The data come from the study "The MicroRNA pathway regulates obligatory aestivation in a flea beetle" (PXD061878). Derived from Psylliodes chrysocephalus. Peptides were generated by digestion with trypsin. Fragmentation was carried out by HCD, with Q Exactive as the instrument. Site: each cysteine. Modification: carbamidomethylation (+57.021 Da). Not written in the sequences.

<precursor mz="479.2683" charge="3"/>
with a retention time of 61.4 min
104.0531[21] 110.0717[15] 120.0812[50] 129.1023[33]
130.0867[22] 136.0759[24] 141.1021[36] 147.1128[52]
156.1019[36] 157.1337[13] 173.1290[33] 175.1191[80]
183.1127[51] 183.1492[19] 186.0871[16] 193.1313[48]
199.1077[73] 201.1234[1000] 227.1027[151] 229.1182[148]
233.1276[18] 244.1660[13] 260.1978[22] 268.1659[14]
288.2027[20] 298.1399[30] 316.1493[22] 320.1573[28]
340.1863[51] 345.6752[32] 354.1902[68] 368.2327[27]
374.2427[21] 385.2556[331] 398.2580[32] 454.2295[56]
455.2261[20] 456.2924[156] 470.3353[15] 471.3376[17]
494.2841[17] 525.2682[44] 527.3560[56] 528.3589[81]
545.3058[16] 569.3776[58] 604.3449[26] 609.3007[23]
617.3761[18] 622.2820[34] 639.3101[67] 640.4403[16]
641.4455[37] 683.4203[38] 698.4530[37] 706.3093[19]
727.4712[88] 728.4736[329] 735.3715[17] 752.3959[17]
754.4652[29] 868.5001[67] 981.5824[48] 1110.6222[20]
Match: DIPEINANLAPIR
Reliability: 0.99
Modified residues: none | Chemical formula: C63H106N18O20 | Theoretical neutral mass: 1434.7831 Da | Matched intensity: 62% | Bond coverage: 10 of 12 | Protein: Uncharacterized protein (PSYICH_LOCUS3231, A0A9P0CLP0) | Species: Psylliodes chrysocephalus | Stretches of unproven order: D1-I2, N6-A7
Ions assigned: {"y1": 175.1191, "y2": 288.2027, "y3": 385.2556, "y3++": 193.1313, "y4": 456.2924, "y5": 569.3776, "y6": 683.4203, "y8": 868.5001, "y9": 981.5824, "y10": 1110.6222, "y11++": 604.3449, "b2": 229.1182, "y3-NH3": 368.2327, "b7-H2O": 735.3715, "a2": 201.1234, "NA internal": 186.0871, "PE-CO internal": 199.1077, "PE internal": 227.1027, "IPE internal": 340.1863, "PEIN internal": 454.2295, "PEINA internal": 525.2682, "PEINAN internal": 639.3101}
Likely interfering peptide: DISLGPLLK [z=2] - y1 147.1128, y2 260.1978, b3 316.1493, y4 470.3353, y5 527.3560, y6 640.4403, y7 727.4712